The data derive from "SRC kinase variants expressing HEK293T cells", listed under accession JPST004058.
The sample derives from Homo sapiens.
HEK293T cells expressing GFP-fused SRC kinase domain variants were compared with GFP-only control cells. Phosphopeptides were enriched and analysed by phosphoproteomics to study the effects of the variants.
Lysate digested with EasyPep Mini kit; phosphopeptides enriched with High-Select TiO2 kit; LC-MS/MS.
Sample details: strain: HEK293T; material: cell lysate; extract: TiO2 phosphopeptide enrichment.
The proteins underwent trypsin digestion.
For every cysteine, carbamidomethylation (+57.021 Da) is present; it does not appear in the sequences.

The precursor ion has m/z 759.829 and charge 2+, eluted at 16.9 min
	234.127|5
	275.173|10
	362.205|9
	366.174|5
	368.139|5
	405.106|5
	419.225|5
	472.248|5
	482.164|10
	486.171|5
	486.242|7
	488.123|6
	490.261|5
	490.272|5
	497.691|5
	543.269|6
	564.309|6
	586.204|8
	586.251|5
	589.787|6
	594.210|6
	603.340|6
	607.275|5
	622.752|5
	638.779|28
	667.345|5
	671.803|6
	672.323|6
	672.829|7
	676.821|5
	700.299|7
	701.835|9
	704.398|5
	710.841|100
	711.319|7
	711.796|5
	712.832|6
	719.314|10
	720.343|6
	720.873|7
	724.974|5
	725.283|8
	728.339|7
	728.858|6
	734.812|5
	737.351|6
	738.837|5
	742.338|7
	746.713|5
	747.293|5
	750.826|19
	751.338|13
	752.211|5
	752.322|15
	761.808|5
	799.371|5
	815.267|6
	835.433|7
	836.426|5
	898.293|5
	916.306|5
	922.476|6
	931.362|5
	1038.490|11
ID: KGT[+79.9663]DDSMTLQSQK (prob. 80%); KGTDDS[+79.9663]MTLQSQK (prob. 20%)
Too few site-determining ions to place the modification firmly.
Protein: Histone deacetylase complex subunit SAP18 (SAP18, O00422) | Species: Homo sapiens | Measured neutral mass: 1517.643 Da
Peak annotations, assuming the first: y2 at 275.173, y3 at 362.205, y4-H2O at 472.248, b4 at 482.164, y4 at 490.261, b6-H3PO4 at 586.251, y5 at 603.340, b11 2+ at 622.752, y6 at 704.398, precursor-H3PO4 2+ at 710.841, precursor-H2O 2+ at 750.826, b7 at 815.267, y7 at 835.433, b8-H2O at 898.293, b8 at 916.306, y8 at 922.476